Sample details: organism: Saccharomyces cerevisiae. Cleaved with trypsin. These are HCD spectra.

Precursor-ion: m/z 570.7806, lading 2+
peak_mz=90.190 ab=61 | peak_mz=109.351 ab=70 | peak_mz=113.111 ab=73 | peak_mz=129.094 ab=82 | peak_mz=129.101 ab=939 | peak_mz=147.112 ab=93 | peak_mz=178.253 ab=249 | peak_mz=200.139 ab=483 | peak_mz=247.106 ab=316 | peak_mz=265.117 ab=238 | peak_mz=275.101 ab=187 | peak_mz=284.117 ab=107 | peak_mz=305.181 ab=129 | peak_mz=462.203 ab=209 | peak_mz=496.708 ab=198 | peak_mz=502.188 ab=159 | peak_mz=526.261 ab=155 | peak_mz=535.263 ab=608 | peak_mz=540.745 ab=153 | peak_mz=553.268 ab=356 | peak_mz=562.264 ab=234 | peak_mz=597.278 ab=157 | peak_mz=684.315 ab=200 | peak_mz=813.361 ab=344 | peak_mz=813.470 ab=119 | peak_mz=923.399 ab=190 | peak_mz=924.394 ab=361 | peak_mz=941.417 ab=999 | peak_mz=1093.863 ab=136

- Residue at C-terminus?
  K = lysine.

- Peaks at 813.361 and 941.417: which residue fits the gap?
  The spacing comes out at 128.056. That corresponds to glutamine (Q), residue mass 128.059.

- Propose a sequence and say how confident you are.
  1. AKQESYEASK	almost certain

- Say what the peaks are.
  {"129.101": "y1-H2O", "147.112": "y1", "200.139": "b2", "305.181": "y3", "462.203": "y8-H2O++", "526.261": "b5-H2O", "535.263": "y9++", "562.264": "precursor-NH3++", "597.278": "y5", "684.315": "y6", "813.361": "y7", "923.399": "y8-H2O", "924.394": "y8-NH3", "941.417": "y8"}

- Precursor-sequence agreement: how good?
  Since the calculated m/z is 570.7802, the error works out to +0.7 ppm.

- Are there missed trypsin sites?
  n = 1; after K2.

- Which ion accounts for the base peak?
  mz=941.417; ion=y8; description=the last 8 residues (QESYEASK), charge 1+